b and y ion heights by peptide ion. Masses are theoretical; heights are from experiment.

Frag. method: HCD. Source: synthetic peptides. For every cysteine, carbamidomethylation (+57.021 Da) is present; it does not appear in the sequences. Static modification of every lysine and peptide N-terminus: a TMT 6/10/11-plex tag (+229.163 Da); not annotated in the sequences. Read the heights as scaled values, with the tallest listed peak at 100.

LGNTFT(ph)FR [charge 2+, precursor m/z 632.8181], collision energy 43
175.119; 100 y1
615.366; 62 b4
514.319; 61 b3
322.187; 57 y2
343.254; 41 b1
400.276; 27 b2
762.435; 14 b5

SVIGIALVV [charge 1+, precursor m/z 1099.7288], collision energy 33
770.497; 100 b6
883.581; 75 b7
586.376; 73 b4
699.460; 70 b5
416.271; 45 b2
529.355; 41 b3
982.650; 35 b8
317.202; 15 b1
330.239; 1 y3

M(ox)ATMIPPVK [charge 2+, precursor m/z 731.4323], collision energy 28
669.450; 100 y4
793.415; 40 b5
680.331; 15 b4
376.276; 13 y1
782.534; 7 y5
572.397; 6 y3
377.206; 5 b1
448.243; 3 b2
549.290; 3 b3
913.574; 3 y6
1014.622; 3 y7
1085.659; 2 y8

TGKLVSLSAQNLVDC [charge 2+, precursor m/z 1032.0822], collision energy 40
622.903; 100 b8^2
722.450; 91 b10^2
779.472; 86 b11^2
658.421; 57 b9^2
579.387; 48 b7^2
294.075; 30 y2
179.048; 25 y1
745.497; 25 b3
858.581; 22 b4
957.650; 18 b5
1044.682; 13 b6
331.218; 9 b1
1244.798; 8 b8
1157.766; 7 b7
836.014; 5 b12^2
1315.835; 4 b9
388.239; 3 b2
393.144; 3 y3
1443.894; 2 b10
1557.937; 1 b11

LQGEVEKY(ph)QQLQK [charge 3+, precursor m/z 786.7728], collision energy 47
376.276; 100 y1
343.254; 98 b1
657.377; 75 b4
471.313; 52 b2
504.334; 42 y2
756.445; 33 b5
617.418; 32 y3
885.488; 31 b6
528.334; 21 b3
745.477; 16 y4
621.877; 13 b7^2
873.536; 10 y5

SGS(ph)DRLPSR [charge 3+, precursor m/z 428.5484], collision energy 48
175.119; 100 y1
359.204; 87 y3
262.151; 24 y2
472.288; 21 y4
317.202; 17 b1
374.224; 13 b2
314.698; 11 y5^2
180.106; 5 y3^2